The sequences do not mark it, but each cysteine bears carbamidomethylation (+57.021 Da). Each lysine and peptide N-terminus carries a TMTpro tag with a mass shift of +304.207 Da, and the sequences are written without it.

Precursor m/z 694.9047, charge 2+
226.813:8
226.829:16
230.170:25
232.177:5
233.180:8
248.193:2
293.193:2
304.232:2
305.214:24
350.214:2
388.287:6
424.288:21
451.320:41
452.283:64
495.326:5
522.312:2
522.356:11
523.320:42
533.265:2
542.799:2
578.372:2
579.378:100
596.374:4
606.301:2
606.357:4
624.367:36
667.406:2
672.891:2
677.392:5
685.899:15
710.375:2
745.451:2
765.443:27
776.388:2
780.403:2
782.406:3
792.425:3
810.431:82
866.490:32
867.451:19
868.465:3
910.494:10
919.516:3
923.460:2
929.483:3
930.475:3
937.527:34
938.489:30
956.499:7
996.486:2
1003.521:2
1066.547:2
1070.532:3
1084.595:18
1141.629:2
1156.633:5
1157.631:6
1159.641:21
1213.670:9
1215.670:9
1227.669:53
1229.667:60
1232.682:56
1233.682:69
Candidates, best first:
  FATADGAK | 99%
Chemical formula: C50[13C]14H103N11[15N]4O18
Precursor mass error: -0.6 ppm
Backbone bonds with an ion: 6 of 7
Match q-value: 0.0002
Observed mass: 1387.795 Da
Ion assignments:
305.214  tag ion
424.288  a1
451.320  y1
452.283  b1
495.326  a2
522.356  y2
523.320  b2
579.378  y3
596.374  a3
606.357  b3-H2O
624.367  b3
677.392  b4-H2O
685.899  precursor-H2O^2+
765.443  y5
792.425  b5-H2O
810.431  b5
866.490  y6
867.451  b6
910.494  a7
919.516  y7-H2O
937.527  y7
938.489  b7

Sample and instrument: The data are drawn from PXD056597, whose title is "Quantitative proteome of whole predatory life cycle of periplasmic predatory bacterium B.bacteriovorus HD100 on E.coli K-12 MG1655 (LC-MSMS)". The biological material was derived from Bdellovibrio bacteriovorus HD100. Proteolysis: trypsin. Acquired on Orbitrap Fusion Lumos.